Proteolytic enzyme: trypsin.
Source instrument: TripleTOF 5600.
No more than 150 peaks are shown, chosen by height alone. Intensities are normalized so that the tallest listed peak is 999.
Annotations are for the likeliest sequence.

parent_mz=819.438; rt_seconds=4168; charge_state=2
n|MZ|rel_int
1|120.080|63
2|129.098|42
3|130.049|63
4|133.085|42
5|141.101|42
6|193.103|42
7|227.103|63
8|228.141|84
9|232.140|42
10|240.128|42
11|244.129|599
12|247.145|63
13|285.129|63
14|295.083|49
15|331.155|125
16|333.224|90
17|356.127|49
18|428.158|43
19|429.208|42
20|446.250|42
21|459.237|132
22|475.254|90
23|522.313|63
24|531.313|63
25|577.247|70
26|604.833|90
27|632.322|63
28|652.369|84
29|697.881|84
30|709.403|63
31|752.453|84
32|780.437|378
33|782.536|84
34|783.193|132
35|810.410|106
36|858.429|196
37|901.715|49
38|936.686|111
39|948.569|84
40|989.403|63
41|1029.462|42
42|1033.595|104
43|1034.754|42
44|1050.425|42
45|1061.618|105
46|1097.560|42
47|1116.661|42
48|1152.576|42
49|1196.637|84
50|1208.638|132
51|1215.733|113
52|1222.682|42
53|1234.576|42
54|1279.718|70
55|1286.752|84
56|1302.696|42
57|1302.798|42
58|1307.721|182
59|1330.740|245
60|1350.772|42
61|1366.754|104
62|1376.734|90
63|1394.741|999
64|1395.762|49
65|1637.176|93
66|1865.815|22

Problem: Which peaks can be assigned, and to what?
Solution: y1-17 130.049, y2-17 227.103, y2 244.129, y3 331.155, b11-18(2+) 522.313, b11(2+) 531.313, b12(2+) 604.833, b6 652.369, b14(2+) 697.881, b7 709.403, b8 780.437, y8 858.429, b11 1061.618, y12 1196.637, b12 1208.638, a13 1279.718, b13 1307.721, a14 1366.754, b14-18 1376.734, b14 1394.741

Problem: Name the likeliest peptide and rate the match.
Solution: GDRLPLGAPALM(+15.99)VSPQ (99%)

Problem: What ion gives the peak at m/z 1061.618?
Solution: The peak at m/z 1061.618 is the ion b11, which here means the first 11 residues (GDRLPLGAPAL), charge 1+.

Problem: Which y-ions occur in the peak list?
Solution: y2, y3, y8 and y12.